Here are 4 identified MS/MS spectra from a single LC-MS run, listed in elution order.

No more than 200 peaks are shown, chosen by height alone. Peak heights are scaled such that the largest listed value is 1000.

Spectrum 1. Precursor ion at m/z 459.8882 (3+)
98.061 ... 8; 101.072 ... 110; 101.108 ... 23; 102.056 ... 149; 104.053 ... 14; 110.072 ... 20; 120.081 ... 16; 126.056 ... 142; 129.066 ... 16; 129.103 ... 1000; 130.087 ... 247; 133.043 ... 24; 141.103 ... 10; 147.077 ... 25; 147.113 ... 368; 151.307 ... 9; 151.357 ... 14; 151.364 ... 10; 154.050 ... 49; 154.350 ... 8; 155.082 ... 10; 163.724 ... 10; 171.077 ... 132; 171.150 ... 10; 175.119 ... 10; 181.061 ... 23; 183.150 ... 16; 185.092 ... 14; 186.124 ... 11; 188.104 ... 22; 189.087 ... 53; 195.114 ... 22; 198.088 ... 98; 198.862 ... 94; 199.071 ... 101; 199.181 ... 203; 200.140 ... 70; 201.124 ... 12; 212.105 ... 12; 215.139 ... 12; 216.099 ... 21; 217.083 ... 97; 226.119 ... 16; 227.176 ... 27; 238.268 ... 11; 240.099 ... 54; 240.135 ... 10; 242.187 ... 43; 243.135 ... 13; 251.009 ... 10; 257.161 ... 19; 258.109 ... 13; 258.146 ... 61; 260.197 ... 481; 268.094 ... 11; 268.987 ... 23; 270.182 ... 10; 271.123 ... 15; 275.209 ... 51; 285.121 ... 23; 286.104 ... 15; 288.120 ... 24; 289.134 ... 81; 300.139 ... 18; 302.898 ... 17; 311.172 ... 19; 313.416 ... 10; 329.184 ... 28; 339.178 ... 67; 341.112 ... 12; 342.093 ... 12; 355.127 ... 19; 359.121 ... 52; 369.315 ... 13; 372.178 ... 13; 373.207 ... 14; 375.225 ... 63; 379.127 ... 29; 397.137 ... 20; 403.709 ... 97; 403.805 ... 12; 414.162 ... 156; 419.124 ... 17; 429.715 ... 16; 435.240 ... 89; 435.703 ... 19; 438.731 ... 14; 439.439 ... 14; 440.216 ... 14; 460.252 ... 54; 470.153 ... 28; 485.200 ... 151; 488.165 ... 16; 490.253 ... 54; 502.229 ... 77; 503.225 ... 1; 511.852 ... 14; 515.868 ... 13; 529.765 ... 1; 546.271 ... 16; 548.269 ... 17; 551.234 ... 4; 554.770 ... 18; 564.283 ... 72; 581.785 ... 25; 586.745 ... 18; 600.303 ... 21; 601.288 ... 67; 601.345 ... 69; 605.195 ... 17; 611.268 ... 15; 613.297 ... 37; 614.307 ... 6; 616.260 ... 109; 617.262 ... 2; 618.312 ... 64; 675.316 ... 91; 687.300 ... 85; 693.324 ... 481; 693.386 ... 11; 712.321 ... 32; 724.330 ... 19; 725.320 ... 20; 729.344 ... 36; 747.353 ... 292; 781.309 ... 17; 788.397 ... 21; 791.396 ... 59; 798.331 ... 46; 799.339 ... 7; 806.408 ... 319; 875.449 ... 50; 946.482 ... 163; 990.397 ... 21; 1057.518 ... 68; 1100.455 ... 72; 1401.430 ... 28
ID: QSSEAKEQDDLK
Conf.: 99%
Formula: C55H92N16O25 | Bond coverage: 9 of 11 | Order not fixed by the main ion series: Q1-S2, S3-E4
Annotated peaks: 101.072 (a1); 101.108 (K immonium); 102.056 (E immonium); 129.103 (y1-H2O); 130.087 (y1-NH3); 147.113 (y1); 188.104 (a2); 198.088 (b2-H2O); 199.071 (b2-NH3); 216.099 (b2); 242.187 (y2-H2O); 260.197 (y2); 285.121 (b3-H2O); 286.104 (b3-NH3); 288.120 (SEA internal); 311.172 (EAK-H2O internal); 329.184 (EAK internal); 359.121 (QDD internal); 375.225 (y3); 414.162 (b4-H2O); 429.715 (y7-NH3 2+); 435.703 (b8-H2O 2+); 485.200 (b5-H2O); 488.165 (EQDD internal); 490.253 (y4); 581.785 (y10 2+); 600.303 (y5-H2O); 601.288 (y5-NH3); 613.297 (b6-H2O); 618.312 (y5); 729.344 (y6-H2O); 747.353 (y6); 875.449 (y7); 946.482 (y8); 1057.518 (y9-H2O); 1100.455 (b10-H2O)

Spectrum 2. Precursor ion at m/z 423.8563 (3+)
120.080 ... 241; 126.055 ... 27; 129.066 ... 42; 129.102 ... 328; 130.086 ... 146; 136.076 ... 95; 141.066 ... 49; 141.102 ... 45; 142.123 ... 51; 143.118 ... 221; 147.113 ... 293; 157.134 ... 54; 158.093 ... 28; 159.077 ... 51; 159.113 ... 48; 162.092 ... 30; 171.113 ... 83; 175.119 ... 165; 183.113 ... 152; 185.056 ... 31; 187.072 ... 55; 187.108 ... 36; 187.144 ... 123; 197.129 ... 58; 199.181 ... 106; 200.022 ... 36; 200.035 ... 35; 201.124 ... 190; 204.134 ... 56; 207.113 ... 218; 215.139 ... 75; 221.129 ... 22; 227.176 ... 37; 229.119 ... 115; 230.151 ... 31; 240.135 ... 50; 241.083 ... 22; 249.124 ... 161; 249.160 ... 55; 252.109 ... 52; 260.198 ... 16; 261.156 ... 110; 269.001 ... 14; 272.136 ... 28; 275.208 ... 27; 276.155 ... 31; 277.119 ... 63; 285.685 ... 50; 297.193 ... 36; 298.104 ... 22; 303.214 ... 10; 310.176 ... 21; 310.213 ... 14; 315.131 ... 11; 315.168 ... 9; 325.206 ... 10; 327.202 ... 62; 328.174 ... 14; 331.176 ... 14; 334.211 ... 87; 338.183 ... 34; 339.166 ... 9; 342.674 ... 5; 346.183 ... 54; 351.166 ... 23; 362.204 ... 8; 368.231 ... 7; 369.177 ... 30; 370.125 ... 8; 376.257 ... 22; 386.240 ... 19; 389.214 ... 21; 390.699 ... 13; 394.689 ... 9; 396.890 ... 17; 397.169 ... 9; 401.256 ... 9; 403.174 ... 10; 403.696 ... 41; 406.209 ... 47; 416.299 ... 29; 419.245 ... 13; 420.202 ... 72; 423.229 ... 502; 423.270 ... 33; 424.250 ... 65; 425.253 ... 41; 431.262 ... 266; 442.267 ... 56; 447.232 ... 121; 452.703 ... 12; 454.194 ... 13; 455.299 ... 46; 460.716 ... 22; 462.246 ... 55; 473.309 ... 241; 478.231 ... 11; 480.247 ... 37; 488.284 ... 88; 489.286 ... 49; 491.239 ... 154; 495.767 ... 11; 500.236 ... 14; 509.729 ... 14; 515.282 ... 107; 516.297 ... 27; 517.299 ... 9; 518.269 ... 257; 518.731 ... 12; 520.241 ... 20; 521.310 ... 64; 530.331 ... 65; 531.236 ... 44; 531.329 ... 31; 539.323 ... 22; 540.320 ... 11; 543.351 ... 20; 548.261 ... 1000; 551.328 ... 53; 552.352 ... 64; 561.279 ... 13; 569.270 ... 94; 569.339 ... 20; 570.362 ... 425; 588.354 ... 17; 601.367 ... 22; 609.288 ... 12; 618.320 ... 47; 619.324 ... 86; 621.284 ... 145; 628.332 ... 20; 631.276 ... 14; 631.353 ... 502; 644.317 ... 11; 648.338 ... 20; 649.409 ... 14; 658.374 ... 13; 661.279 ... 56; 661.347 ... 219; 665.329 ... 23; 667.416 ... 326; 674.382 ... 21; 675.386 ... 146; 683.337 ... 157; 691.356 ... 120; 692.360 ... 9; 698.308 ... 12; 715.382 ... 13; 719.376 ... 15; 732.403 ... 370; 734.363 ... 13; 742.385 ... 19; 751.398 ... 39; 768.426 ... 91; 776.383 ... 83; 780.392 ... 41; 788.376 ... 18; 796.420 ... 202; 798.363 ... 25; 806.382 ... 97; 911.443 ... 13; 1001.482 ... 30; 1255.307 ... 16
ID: NHPIM[+15.9949]C[+57.0215]YYR
Conf.: 90%
Formula: C55H80N16O15S2 | Bond coverage: 5 of 8 | Order not fixed by the main ion series: N1-H2, P3-I4, C6-Y7
Annotated peaks: 136.076 (Y immonium); 158.093 (y1-NH3); 175.119 (y1); 252.109 (b2); 338.183 (y2); 462.246 (b4); 509.729 (y7 2+); 609.288 (b5); 661.279 (y4)

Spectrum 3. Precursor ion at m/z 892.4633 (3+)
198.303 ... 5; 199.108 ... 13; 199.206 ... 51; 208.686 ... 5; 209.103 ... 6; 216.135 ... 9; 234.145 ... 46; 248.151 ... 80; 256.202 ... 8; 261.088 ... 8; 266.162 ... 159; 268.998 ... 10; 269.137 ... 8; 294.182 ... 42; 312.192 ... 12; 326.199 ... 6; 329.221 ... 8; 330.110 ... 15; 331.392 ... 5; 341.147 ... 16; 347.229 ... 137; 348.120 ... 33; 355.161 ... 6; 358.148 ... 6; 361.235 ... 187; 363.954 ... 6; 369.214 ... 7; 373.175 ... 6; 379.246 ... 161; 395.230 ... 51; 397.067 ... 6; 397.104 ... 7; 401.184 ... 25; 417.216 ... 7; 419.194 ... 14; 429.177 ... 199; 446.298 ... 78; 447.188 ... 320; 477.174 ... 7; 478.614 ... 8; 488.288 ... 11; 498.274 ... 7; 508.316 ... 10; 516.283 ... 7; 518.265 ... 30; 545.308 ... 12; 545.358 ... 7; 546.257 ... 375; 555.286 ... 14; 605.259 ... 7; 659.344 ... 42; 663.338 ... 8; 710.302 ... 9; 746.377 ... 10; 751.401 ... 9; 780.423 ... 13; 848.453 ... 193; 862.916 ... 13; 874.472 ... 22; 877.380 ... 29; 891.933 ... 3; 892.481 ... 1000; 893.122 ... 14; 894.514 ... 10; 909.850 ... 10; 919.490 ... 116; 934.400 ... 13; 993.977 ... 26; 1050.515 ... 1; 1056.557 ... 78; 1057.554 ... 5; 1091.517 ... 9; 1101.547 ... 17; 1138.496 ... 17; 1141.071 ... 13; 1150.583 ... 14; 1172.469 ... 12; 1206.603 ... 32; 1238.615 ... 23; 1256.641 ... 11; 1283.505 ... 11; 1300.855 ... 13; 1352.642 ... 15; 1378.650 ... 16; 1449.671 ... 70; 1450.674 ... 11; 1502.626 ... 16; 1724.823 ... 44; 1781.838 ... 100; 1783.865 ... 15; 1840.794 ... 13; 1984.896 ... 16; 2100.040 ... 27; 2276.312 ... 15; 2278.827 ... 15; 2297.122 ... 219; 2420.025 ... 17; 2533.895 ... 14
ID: HKIPTIGFGPGAEDQAHAPNEITFK
Conf.: 90%
Formula: C121H183N33O36 | Bond coverage: 11 of 24 | Order not fixed by the main ion series: H1-K2, P4-F8, P10-A16, N20-E21, F24-K25
Annotated peaks: 199.108 (PT internal); 209.103 (AH internal); 248.151 (b2-H2O); 266.162 (b2); 294.182 (y2); 312.192 (IPT internal); 341.147 (PNE internal); 355.161 (PGAE internal); 361.235 (b3-H2O); 369.214 (PTIG internal); 379.246 (b3); 395.230 (y3); 508.316 (y4); 516.283 (b10-NH3 2+); 751.401 (y6); 848.453 (y7); 862.916 (y16 2+); 894.514 (b8); 919.490 (y8); 1056.557 (y9); 1057.554 (y9 isotope); 1141.071 (b22 2+); 1238.615 (y11-NH3); 1724.823 (y16); 1781.838 (y17); 2297.122 (y22)

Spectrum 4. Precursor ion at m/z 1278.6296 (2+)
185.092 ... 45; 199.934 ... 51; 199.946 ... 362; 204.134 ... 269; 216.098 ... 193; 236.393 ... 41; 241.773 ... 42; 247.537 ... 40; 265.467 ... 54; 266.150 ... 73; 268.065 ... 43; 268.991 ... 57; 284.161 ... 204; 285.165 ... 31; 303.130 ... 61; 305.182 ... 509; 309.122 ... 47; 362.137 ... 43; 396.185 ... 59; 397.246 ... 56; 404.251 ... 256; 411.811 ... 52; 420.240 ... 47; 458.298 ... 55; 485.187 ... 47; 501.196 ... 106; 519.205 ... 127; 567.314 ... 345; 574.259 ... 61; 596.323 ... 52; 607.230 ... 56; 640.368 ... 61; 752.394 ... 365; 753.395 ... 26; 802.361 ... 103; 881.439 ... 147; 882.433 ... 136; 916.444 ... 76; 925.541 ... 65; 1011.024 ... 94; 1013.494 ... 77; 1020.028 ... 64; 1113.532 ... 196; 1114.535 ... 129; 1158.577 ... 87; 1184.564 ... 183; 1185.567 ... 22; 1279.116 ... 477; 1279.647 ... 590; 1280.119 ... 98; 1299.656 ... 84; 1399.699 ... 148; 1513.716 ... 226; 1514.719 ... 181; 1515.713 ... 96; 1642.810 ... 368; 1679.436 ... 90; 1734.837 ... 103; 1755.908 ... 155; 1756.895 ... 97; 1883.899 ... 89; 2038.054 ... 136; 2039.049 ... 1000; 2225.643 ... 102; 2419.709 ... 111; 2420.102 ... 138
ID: TNSTDPSVLKDTLATMEGQYVTGK
Conf.: 99%
Formula: C108H178N28O41S | Bond coverage: 14 of 23 | Order not fixed by the main ion series: T1-N2, T4-D5, P6-V8, L9-K10, T12-L13, T15-M16, G18-Q19, G23-K24
Annotated peaks: 185.092 (PS internal); 204.134 (y2); 216.098 (b2); 266.150 (PSV-H2O internal); 284.161 (PSV internal); 285.165 (PSV internal isotope); 303.130 (b3); 305.182 (y3); 362.137 (TME internal); 397.246 (PSVL internal); 404.251 (y4); 501.196 (b5-H2O); 519.205 (b5); 567.314 (y5); 640.368 (PSVLKD internal); 752.394 (y7); 753.395 (y7 isotope); 802.361 (b8); 881.439 (y8); 1011.024 (y19-NH3 2+); 1113.532 (y10); 1114.535 (y10 isotope); 1158.577 (b11); 1184.564 (y11); 1185.567 (y11 isotope); 1513.716 (y14); 1514.719 (y14 isotope); 1515.713 (y14 2nd isotope); 2038.054 (y19)

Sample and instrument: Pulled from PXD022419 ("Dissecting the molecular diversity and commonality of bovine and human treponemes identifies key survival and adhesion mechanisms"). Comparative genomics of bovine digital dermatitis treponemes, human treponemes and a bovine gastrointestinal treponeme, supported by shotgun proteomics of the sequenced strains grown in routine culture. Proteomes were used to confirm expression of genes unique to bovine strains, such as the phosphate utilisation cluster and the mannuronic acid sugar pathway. Recorded for this sample: organism: Treponema phagedenis; material: cell pellet. The sample was digested using trypsin. Run on Q Exactive.